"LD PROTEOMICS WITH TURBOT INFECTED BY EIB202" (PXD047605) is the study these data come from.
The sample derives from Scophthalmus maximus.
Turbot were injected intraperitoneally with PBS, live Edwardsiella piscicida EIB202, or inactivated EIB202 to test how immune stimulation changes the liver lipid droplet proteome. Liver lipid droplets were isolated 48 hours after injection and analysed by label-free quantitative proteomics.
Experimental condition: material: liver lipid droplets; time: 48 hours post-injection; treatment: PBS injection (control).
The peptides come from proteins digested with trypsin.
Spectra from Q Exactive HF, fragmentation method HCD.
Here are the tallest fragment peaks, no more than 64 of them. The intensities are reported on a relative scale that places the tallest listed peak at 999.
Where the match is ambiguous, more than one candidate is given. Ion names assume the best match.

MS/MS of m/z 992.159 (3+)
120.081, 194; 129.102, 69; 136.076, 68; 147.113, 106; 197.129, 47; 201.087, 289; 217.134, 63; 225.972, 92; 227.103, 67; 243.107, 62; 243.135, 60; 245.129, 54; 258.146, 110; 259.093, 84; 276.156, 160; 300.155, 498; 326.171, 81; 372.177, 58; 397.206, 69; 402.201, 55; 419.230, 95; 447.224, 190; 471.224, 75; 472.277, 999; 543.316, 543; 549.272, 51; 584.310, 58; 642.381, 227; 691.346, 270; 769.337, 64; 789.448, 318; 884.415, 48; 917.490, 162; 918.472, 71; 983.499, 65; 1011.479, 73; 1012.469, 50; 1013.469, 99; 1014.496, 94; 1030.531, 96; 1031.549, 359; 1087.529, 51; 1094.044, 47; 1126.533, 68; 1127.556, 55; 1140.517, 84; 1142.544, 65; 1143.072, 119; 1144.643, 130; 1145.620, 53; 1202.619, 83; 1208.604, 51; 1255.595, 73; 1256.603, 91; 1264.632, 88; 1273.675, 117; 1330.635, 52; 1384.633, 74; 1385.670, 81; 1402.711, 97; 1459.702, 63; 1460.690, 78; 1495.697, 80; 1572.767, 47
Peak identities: 147.11 is y1; 276.16 is y2; 472.28 is y4; 543.32 is y5; 642.38 is y6; 789.45 is y7; 1031.55 is y9; 1144.64 is y10; 1273.68 is y11; 1402.71 is y12; 1094.04 is y19^2; 1264.63 is y22^2; 201.09 is b2; 300.16 is b3; 447.22 is b4; 691.35 is b6; 1030.53 is b9; 1087.53 is b10; 1330.64 is b12; 1572.77 is b14; 129.10 is y1-H2O; 258.15 is y2-H2O; 419.23 is a4; 197.13 is int(PV); 217.13 is int(FP-CO); 227.10 is int(PE); 243.11 is int(NQ); 243.14 is int(EI); 245.13 is int(FP); 259.09 is int(EE); 326.17 is int(PVE); 372.18 is int(EEL); 397.21 is int(PEIG); 471.22 is int(PFPE); 584.31 is int(PFPEI); 120.08 is imm F
Best candidate: AEVFPFPEIGNEELEELNQFVAPVEK
Probability correct: 99%
Molecular formula: C137H204N30O44; Calculated mass: 2973.4648 Da; Share of listed intensity explained: 74%; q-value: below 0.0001